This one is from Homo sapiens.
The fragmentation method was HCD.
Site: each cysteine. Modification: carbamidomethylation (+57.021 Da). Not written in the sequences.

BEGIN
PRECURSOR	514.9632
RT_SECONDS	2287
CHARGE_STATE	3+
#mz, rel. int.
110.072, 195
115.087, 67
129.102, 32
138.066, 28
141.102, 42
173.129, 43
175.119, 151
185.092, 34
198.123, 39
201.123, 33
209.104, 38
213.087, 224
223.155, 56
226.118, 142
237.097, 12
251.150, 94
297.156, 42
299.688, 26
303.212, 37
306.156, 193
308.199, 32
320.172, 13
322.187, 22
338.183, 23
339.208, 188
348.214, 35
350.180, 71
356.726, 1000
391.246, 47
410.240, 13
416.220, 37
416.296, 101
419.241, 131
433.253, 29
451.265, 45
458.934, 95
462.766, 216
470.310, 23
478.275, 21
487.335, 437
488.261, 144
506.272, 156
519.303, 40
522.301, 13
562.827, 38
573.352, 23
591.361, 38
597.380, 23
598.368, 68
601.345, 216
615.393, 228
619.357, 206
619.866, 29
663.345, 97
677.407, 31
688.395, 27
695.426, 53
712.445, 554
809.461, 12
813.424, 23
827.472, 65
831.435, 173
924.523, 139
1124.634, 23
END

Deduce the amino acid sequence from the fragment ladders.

A neutral mass of 1541.868 Da follows from the precursor at m/z 514.9632 with charge 3+.

Reading the y ions from the C-terminus, with water plus a proton (19.018) as the start:
y1 175.119: +156.101 = R
y2 303.212: +128.093 = K
y3 416.296: +113.084 = L/I
y4 487.335: +71.039 = A
y5 615.393: +128.058 = Q
y6 712.445: +97.052 = P
y7 827.472: +115.027 = D
y8 924.523: +97.051 = P
y10 1124.634: +200.111 = a gap consistent with L/I + S, or T + V
Delta (MH+ - last y): 418.24 = a gap of unknown composition

b ladder (N-terminus first), start = proton (1.007):
b? 306.156: +305.149 = a gap of unknown composition
b? 419.241: +113.085 = L/I
b? 506.272: +87.031 = S
b? 619.357: +113.085 = L/I
b? 831.435: +212.078 = a gap consistent with D + P

What the steps support is (305.149 Da)LSLPDPQALKR; they leave the rest open. I and L are not distinguished.

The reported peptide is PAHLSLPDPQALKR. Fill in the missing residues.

The gap of 305.149 is PAH, calculated 305.149.
Peptide mass: 1541.868 Da (calculated).

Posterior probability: 99%
Identified fragments: 356.726 = y6^2, 712.445 = y6, 487.335 = y4, 615.393 = y5, 213.087 = int. PD, 601.345 = b6-H2O, 462.766 = y8^2, 619.357 = b6, 110.072 = immonium H, 306.156 = b3, 831.435 = b8, 506.272 = b5, 175.119 = y1, 488.261 = b5-H2O, 226.118 = int. PQ, 924.523 = y8, 419.241 = b4, 416.296 = y3, 458.934 = y12^3, 251.150 = int. HL, 598.368 = y5-NH3, 827.472 = y7, 223.155 = int. HL-CO, 695.426 = y6-NH3, 391.246 = a4, 451.265 = int. HLSL, 173.129 = int. LS-CO, 141.102 = a2, 297.156 = int. PQA, 519.303 = y9^2, 198.123 = int. PQ-CO, 209.104 = int. AH, 591.361 = a6, 562.827 = y10^2, 416.220 = b8^2, 303.212 = y2, 348.214 = y6-NH3^2, 185.092 = int. PD-CO, 201.123 = int. LS, 308.199 = y5^2, 299.688 = y5-NH3^2, 1124.634 = y10, 470.310 = y4-NH3, 813.424 = b8-H2O, 338.183 = int. HLS, 322.187 = int. AHL, 478.275 = a5, 410.240 = int. PQAL, 320.172 = int. HLS-H2O, 809.461 = y7-H2O